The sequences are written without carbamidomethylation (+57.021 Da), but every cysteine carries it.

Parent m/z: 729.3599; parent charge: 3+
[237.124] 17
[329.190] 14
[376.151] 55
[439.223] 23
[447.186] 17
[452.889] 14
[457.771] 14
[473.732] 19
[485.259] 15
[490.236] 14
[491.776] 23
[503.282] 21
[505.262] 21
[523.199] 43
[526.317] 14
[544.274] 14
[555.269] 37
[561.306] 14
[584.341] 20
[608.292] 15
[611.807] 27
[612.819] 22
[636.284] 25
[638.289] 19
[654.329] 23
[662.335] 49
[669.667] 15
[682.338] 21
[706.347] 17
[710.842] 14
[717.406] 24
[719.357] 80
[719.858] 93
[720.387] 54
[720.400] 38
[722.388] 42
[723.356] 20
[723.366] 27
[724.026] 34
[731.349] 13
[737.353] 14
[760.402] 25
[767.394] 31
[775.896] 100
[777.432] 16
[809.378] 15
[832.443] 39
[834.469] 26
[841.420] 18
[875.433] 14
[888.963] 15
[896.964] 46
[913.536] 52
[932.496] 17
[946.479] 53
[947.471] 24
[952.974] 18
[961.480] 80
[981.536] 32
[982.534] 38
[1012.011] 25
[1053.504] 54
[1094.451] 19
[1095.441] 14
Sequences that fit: {"YTEELLNTLYADAHLYTR": "very high"}
Calculated monoisotopic mass: 2185.0691 Da
Error: -5.2 ppm
Matched intensity: 53%
Cleavages seen: 13 of 17
Observed mass: 2185.058 Da
Marked peaks: 237.124 (a2); 376.151 (b3-H2O); 439.223 (y3); 473.732 (y8^2); 485.259 (internal-EELL); 523.199 (b4); 555.269 (y9^2); 608.292 (a5); 611.807 (y10^2); 636.284 (b5); 662.335 (y11^2); 710.842 (y12-NH3^2); 719.357 (y12^2); 719.858 (y12^2 13C); 723.356 (precursor-H2O^3); 731.349 (b6-H2O); 760.402 (y6); 767.394 (y13-NH3^2); 775.896 (y13^2); 809.378 (b14-NH3^2); 832.443 (y14^2); 875.433 (y7); 896.964 (y15^2); 946.479 (y8); 952.974 (y16-NH3^2); 961.480 (y16^2); 1012.011 (y17^2)

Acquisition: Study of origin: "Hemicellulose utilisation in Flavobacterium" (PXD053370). Sample origin: Flavobacterium sp. F52. Sample conditions: strain: DSM2064 (UW101); material: whole cells; medium: minimal A medium with xyloglucan. Digest: trypsin. Mass spectrometer used: Orbitrap Fusion.